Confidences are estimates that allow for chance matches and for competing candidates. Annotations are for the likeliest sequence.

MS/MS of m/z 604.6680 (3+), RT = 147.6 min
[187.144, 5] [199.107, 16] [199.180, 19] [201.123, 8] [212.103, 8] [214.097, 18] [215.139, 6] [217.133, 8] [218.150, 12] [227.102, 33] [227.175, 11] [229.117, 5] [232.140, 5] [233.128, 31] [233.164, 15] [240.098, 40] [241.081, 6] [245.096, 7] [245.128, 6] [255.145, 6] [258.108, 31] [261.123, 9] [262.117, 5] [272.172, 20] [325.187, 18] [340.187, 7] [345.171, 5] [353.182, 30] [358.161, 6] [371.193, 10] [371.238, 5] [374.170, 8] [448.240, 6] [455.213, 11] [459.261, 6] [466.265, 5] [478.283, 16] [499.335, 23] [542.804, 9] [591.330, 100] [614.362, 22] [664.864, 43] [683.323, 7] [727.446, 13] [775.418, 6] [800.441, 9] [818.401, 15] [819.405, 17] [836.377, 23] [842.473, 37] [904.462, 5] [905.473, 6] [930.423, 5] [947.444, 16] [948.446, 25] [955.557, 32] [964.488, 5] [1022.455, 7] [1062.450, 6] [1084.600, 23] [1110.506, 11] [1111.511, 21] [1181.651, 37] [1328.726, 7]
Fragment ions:
272.172	y2 +PR
371.238	y3 +V
499.335	y4 +K
614.362	y5 +D
727.446	y6 +I
842.473	y7 +D
955.557	y8 +I
478.283	y8^2
1084.600	y9 +E
542.804	y9^2
1181.651	y10 +P
591.330	y10^2
1328.726	y11 +F
664.864	y11^2
258.108	b2 +EQ
371.193	b3 +I
255.145	y2-NH3
240.098	b2-H2O
241.081	b2-NH3
353.182	b3-H2O
466.265	b4-H2O
199.107	internal PE-CO
199.180	internal II-CO
201.123	internal ID-CO
217.133	internal FP-CO
227.102	internal PE
227.175	internal II
229.117	internal ID
245.128	internal FP
340.187	internal PEI
358.161	internal EID
374.170	internal FPE
455.213	internal PEID
683.323	internal PEIDID
Top candidate: EQIIFPEIDIDKVPR, 0.99
Mass error: -0.4 ppm; Explained intensity: 66%; Backbone bonds with an ion: 12 of 14; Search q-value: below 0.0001; Source protein: Large ribosomal subunit protein uL5 (rplE, Q8KAI4); Stretches of unproven order: E1-Q2, P14-R15

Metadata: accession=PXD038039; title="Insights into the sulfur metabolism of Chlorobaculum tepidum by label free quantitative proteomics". Taxon: Chlorobaculum tepidum TLS. Recorded for this sample: material: whole cell lysate; time: 20 hours post incubation. Proteins were cut into peptides with trypsin. Fragmentation mode: HCD.